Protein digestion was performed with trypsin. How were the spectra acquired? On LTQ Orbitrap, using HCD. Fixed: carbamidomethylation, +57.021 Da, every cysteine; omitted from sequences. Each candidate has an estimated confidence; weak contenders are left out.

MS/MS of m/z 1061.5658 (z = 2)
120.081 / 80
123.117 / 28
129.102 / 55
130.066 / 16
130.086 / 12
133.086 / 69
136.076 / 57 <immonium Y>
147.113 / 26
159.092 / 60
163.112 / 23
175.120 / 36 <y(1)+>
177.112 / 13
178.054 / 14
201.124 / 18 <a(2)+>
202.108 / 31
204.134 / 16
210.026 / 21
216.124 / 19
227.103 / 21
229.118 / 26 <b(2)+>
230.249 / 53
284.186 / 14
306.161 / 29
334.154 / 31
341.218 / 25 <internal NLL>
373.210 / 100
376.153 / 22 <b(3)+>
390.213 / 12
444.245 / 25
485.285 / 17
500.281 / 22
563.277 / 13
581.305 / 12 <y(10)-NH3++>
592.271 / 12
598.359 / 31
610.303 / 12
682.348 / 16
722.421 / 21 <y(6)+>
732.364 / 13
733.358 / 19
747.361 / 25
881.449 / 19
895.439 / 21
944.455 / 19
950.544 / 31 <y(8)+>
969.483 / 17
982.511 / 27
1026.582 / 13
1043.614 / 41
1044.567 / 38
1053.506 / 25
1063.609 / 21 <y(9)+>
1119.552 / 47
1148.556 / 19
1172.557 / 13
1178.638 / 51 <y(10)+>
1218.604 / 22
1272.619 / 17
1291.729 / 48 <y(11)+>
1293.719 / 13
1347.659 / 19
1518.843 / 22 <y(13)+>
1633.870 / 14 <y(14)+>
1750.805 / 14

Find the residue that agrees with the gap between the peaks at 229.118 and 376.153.
Between the peaks lies a gap of 147.035, matching methionine (M) with oxidation, for which the residue mass is 147.035.

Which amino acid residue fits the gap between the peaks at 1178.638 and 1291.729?
The peaks are 113.091 apart, matching leucine or isoleucine (L/I) with residue mass 113.084.

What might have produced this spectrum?
VEM[Oxidation]LDNLLDIEVAYSLLR [0.99]

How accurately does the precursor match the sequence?
Against the calculated m/z of 1061.5587, the error is +6.7 ppm.

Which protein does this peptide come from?
Poly [ADP-ribose] polymerase 1 (PARP1, P09874), residues 762 to 779.

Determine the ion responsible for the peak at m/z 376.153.
The signal at m/z 376.153 is annotated b(3)+: the first 3 residues (VEM), charge 1+.